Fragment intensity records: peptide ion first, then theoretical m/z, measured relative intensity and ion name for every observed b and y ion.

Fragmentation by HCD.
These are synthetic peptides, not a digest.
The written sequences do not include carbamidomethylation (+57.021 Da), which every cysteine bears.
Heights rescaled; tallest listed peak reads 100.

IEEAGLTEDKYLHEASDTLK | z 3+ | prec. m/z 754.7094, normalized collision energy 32
147.113	20	y1
243.134	100	b2
260.197	10	y2
361.245	27	y3
372.177	29	b3
443.214	5	b4
450.725	13	y8(2+)
476.271	6	y4
500.235	6	b5
507.267	2	y9(2+)
563.304	13	y5
588.798	2	y10(2+)
613.319	1	b6
625.301	1	b11(2+)
634.341	25	y6
652.846	15	y11(2+)
710.359	11	y12(2+)
714.367	1	b7
750.372	6	b13(2+)
763.383	30	y7
774.881	12	y13(2+)
814.894	2	b14(2+)
825.404	45	y14(2+)
850.412	3	b15(2+)
881.947	14	y15(2+)
900.442	44	y8
910.457	48	y16(2+)
945.976	43	y17(2+)
951.442	3	b17(2+)
1010.497	46	y18(2+)
1013.526	24	y9
1075.018	23	y19(2+)
1176.589	23	y10
1249.595	3	b11
1304.684	9	y11
1362.679	2	b12
1419.711	7	y12
1548.754	5	y13
1649.802	5	y14

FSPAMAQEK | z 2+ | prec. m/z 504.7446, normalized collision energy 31
147.113	3	y1
235.108	12	b2
276.155	3	y2
387.694	100	y7(2+)
403.198	2	b4
404.214	4	y3
431.210	3	y8(2+)
475.251	13	y4
606.292	33	y5
677.329	37	y6
774.381	49	y7
861.413	5	y8

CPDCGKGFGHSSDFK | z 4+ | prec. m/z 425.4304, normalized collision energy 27
147.113	24	y1
258.091	1	b2
294.181	100	y2
360.669	2	y6(2+)
372.816	8	b10(3+)
373.118	11	b3
389.180	5	y7(2+)
409.208	2	y3
442.868	13	y12(3+)
462.714	1	y8(2+)
469.180	42	b13(3+)
481.210	18	y13(3+)
490.192	3	b9(2+)
491.225	9	y9(2+)
496.240	9	y4
513.561	65	y14(3+)
518.203	4	b14(3+)
555.272	4	y10(2+)
558.721	2	b10(2+)
583.272	23	y5
583.783	8	y11(2+)
590.170	4	b5
663.798	6	y12(2+)
703.267	7	b13(2+)
721.312	14	y13(2+)
777.353	4	y7
981.442	2	y9

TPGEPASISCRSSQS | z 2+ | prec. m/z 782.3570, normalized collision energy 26
199.108	11	b2
234.108	2	y2
256.129	9	b3
385.172	84	b4
482.225	2	b5
553.262	8	b6
564.274	2	y5
578.774	2	b11(2+)
590.275	45	y11(2+)
622.290	2	b12(2+)
640.294	4	b7
654.796	1	y12(2+)
665.806	2	b13(2+)
683.307	10	y13(2+)
724.304	5	y6
729.836	17	b14(2+)
731.833	37	y14(2+)
753.378	6	b8
811.336	22	y7
924.420	7	y8
1011.452	14	y9
1082.490	5	y10
1179.542	100	y11
1308.585	3	y12
1330.606	1	b13
1365.606	8	y13

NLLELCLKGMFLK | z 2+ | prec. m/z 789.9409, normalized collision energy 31
147.113	40	y1
228.134	100	b2
260.197	22	y2
341.218	52	b3
407.265	16	y3
470.261	25	b4
498.772	7	y8(2+)
555.314	13	y9(2+)
595.327	42	y5
619.835	8	y10(2+)
676.377	52	y11(2+)
723.422	27	y6
732.919	14	y12(2+)
743.376	9	b6
836.506	21	y7
996.537	54	y8
1041.576	12	b9
1109.621	73	y9
1172.617	9	b10
1238.664	77	y10
1319.685	14	b11
1351.748	59	y11

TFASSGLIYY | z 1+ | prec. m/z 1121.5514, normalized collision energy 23
345.145	4	y2
407.193	3	b4
494.225	3	b5
551.246	8	b6
571.313	2	y4
664.330	70	b7
715.366	6	y6
777.414	100	b8
802.398	5	y7
873.435	7	y8
940.477	50	b9

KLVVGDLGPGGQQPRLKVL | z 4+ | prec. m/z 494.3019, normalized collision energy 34
132.102	10	y1
231.170	10	y2
242.186	4	b2
306.689	2	b6(2+)
341.255	10	b3
359.265	2	y3
398.244	100	y11(3+)
417.251	11	y12(3+)
427.285	2	y7(2+)
440.323	10	b4
491.314	1	y8(2+)
497.345	6	b5
519.825	10	y9(2+)
548.335	56	y10(2+)
596.862	76	y11(2+)
612.372	99	b6
625.372	26	y12(2+)
628.450	1	y5
681.914	1	y13(2+)
725.503	19	y6
782.477	12	b8
808.468	2	b16(2+)
853.562	5	y7
1038.642	2	y9
1095.663	4	y10

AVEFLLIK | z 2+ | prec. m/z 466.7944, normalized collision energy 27
147.113	9	y1
171.113	54	b2
260.197	16	y2
300.155	5	b3
373.281	12	y3
431.276	5	y7(2+)
447.224	2	b4
486.365	7	y4
560.308	2	b5
633.433	25	y5
762.476	100	y6
861.544	4	y7